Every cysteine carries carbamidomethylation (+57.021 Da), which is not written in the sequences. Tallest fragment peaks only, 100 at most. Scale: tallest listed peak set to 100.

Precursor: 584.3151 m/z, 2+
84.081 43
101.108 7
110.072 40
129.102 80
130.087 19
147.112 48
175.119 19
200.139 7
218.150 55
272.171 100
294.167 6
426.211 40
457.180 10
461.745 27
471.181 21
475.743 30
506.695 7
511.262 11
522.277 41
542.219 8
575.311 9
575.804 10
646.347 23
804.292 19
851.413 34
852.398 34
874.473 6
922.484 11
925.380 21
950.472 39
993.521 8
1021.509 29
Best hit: HRIDQGSGVAK
Estimated confidence: 0.99
Mods: none; Calculated monoisotopic mass: 1166.6156 Da; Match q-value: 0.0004; Source protein: Angio-associated migratory cell protein (A0A7M7HEF3); Order not shown by the fragments: H1-R2, I3-D4, Q5-G8
Matched peaks:
* 129.102 = y1-H2O+
* 218.150 = y2+
* 147.112 = y1+
* 84.081 = imm K-NH3
* 522.277 = b4+
* 426.211 = b8++
* 110.072 = imm H
* 950.472 = b9+
* 851.413 = b8+
* 475.743 = b9++
* 1021.509 = b10+
* 646.347 = y7+
* 130.087 = y1-NH3+
* 511.262 = b10++
* 922.484 = a9+
* 575.804 = precursor-NH3++
* 575.311 = precursor-H2O++
* 993.521 = a10+
* 200.139 = y2-H2O+
* 101.108 = imm K
* 874.473 = y9+
* 294.167 = b2+

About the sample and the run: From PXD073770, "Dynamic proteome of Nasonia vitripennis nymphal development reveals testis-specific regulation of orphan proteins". The sample analysed here came from Nasonia vitripennis. Proteolysis: trypsin. Measured on Q Exactive HF.